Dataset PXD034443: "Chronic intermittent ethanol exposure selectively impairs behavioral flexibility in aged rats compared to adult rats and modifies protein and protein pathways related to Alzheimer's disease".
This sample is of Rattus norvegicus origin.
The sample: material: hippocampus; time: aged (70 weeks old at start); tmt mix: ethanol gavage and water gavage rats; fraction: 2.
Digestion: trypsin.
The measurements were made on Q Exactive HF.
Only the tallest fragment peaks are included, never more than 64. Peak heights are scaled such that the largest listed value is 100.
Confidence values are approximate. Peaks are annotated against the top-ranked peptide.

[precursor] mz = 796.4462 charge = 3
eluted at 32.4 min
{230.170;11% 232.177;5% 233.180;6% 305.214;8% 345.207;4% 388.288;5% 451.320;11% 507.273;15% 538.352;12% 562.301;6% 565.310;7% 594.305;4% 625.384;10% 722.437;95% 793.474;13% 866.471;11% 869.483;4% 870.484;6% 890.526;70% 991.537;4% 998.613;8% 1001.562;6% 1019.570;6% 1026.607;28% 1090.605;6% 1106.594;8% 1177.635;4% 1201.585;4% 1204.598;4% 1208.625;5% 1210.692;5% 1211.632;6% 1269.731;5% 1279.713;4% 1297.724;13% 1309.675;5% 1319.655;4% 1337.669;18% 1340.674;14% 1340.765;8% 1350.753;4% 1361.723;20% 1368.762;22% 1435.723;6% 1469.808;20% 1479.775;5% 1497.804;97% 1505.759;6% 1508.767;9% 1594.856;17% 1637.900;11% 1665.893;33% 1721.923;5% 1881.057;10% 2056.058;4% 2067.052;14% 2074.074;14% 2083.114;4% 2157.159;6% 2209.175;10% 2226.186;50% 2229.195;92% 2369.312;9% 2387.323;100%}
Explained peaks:
mz,ion
305.214,cleaved tag
451.320,y1
507.273,b2
538.352,y2
594.305,b3
625.384,y3
722.437,y4
793.474,y5
890.526,y6
998.613,a4
1001.562,y7-H2O
1019.570,y7
1026.607,b4
1090.605,y8
1177.635,y9
1210.692,b6
1269.731,a7
1279.713,b7-H2O
1297.724,b7
1340.765,a8
1350.753,b8-H2O
1361.723,y11
1368.762,b8
1469.808,a9
1497.804,b9
1594.856,b10
1637.900,a11
1665.893,b11
1881.057,y13
2387.323,prec
Top hit: [TMTpro]-SDSK[TMTpro]PSSAEPAPSSK[TMTpro]
Match probability: 99%
Modified residues: a TMTpro tag on the N-terminus, a TMTpro tag on K4 and a TMTpro tag on K15; Formula: C84[13C]21H174N20[15N]6O35; Calculated monoisotopic mass: 2386.3162 Da; Error: +0.3 ppm; Bond coverage: 12 of 14; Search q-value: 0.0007; Order taken from the database: S1-D2, P5-S6